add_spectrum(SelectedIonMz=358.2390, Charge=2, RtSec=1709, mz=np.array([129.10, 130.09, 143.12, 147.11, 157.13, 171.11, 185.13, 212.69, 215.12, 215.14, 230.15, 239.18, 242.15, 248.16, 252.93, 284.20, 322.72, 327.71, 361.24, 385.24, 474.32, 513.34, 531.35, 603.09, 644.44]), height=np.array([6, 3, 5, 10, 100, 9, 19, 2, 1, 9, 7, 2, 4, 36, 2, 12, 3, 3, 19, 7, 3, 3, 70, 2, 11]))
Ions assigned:
147.11,y(1)
248.16,y(2)
361.24,y(3)
474.32,y(4)
531.35,y(5)
644.44,y(6)
322.72,y(6)++
185.13,b(2)
242.15,b(3)
129.10,y(1)-H2O
130.09,y(1)-NH3
230.15,y(2)-H2O
513.34,y(5)-H2O
157.13,a(2)
143.12,LG-CO internal
171.11,LG internal
215.14,IT internal
284.20,LGI internal
385.24,GIIT internal
Leading candidate: ALGIITK (prob. 99%)
Chemical formula: C33H62N8O9; Error: -0.7 ppm; Bonds covered: 6 of 6; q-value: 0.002; Protein: SAC3/GANP/THP3 conserved domain-containing protein (hpo-10, H2KZ29); Location: 591-597; Taxon: Caenorhabditis elegans; Precursor neutral mass: 714.463 Da; Order not fixed by the main ion series: none

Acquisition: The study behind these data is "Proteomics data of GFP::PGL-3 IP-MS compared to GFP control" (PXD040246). Origin (species): Caenorhabditis elegans. Sample conditions: material: embryos; treatment: heat stress (26 °C); extract: GFP-Trap immunoprecipitation. The digesting enzyme was trypsin. The spectra come from Orbitrap Exploris 480, and fragmentation was by HCD.